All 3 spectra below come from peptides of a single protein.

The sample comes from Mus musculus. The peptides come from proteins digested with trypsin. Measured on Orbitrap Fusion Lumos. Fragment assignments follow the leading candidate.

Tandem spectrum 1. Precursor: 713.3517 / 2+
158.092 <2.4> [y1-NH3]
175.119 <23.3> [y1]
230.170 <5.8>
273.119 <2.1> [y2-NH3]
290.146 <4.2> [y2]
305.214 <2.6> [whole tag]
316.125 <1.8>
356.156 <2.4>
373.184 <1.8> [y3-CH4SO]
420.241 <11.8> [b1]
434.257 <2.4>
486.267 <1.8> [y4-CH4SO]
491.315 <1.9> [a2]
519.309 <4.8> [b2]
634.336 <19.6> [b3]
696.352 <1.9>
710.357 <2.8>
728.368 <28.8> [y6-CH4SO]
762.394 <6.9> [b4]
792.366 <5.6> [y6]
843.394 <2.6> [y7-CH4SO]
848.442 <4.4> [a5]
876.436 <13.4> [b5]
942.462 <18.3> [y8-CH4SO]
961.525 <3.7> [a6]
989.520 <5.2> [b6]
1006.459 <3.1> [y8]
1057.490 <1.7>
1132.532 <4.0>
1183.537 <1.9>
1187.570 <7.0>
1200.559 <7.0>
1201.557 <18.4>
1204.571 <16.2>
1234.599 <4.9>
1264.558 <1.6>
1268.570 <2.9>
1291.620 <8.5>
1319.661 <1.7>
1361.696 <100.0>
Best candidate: [TMTpro]-DVDQNLM[Oxidation]DR
Match confidence: very high
Next best: none close

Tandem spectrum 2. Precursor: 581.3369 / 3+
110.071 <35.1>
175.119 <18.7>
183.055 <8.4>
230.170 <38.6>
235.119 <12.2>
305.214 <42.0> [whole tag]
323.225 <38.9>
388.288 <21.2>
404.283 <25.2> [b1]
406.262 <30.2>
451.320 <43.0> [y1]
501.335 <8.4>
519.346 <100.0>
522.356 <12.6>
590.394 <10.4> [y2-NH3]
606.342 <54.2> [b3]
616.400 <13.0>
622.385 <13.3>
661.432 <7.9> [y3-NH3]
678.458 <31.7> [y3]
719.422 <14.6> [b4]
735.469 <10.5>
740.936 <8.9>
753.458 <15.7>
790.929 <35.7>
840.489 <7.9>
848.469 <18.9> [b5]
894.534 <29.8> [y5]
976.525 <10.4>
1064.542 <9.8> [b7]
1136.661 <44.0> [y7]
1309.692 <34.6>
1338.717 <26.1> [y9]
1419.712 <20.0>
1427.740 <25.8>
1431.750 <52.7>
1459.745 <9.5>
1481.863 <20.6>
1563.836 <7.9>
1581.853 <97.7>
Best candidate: [TMTpro]-VSDLESEARK[TMTpro]
Match confidence: very high
Next best: none close

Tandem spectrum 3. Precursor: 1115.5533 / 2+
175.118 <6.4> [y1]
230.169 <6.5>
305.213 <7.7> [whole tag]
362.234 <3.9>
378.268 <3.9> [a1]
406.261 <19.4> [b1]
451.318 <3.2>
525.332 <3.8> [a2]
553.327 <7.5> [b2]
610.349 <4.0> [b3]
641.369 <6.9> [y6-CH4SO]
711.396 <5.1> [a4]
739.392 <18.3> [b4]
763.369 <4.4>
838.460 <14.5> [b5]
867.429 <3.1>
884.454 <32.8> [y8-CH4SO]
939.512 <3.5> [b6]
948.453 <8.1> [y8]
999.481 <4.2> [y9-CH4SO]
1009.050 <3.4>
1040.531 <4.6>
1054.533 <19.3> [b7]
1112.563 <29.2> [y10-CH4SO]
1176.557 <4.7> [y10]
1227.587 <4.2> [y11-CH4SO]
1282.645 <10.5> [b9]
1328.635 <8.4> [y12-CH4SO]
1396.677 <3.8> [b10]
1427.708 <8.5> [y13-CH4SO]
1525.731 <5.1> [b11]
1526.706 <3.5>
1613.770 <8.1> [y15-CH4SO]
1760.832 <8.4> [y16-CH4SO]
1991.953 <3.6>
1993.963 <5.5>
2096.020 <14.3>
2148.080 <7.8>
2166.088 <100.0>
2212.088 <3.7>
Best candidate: [TMTpro]-TFGEVTDLDNEVNGM[Oxidation]LR
Match confidence: very high
Next best: none close

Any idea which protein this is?
Laminin subunit gamma-1 (Lamc1, P02468).